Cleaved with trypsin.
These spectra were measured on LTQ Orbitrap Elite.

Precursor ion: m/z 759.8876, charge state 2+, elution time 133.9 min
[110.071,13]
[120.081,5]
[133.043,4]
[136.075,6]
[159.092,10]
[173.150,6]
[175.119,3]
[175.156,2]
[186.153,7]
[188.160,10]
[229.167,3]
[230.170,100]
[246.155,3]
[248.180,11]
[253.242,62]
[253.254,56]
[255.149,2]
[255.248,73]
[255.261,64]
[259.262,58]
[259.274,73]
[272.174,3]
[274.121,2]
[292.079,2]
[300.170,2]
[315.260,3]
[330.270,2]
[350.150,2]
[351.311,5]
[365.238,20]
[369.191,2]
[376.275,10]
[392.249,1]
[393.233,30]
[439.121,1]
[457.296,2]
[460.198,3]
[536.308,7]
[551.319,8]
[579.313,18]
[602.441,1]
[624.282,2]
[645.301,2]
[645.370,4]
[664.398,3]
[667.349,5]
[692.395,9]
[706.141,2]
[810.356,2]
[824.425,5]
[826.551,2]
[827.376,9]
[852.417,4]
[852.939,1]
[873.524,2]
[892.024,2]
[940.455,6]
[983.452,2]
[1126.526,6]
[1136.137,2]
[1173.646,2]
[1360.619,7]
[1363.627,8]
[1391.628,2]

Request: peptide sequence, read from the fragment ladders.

The neutral mass of the precursor (m/z 759.8876, 2+) is 1517.761 Da.

y ions: C-terminus first, starting mass water plus a proton (19.018):
y1 376.275: +357.257 = K(+229.16)
y2 536.308: +160.033 = C(+57.02)
y3 667.349: +131.041 = M
y4 827.376: +160.027 = C(+57.02)
y5 940.455: +113.079 = L/I
y6 1126.526: +186.071 = W
How far from the last y ion to MH+? 392.24 = Y with the terminal +229.16

Reading the b ions from the N-terminus, with a proton (1.007) as the start:
b1 393.233: +392.226 = Y with the terminal +229.16
b2 579.313: +186.080 = W
b3 692.395: +113.082 = L/I
b4 852.417: +160.022 = C(+57.02)
b5 983.452: +131.035 = M
Final b -> MH+ less water: 517.31 = a gap consistent with C(+57.02) + K(+229.16)

The sequence assigned to this spectrum is (tmt)-YWLC(cam)MC(cam)K(tmt), and its computed mass is 1517.760 Da. The steps do not tell L from I, so the letters chosen there are not shown by the ladders.

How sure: very high
Explained peaks:
- C(cam) immonium, 133.043
- Y immonium, 136.075
- W immonium, 159.092
- tag ion, 230.170
- a1, 365.238
- y1, 376.275
- b1, 393.233
- y2, 536.308
- a2, 551.319
- b2, 579.313
- a3, 664.398
- y3, 667.349
- b3, 692.395
- y4-NH3, 810.356
- a4, 824.425
- y4, 827.376
- b4, 852.417
- y5, 940.455
- b5, 983.452
- y6, 1126.526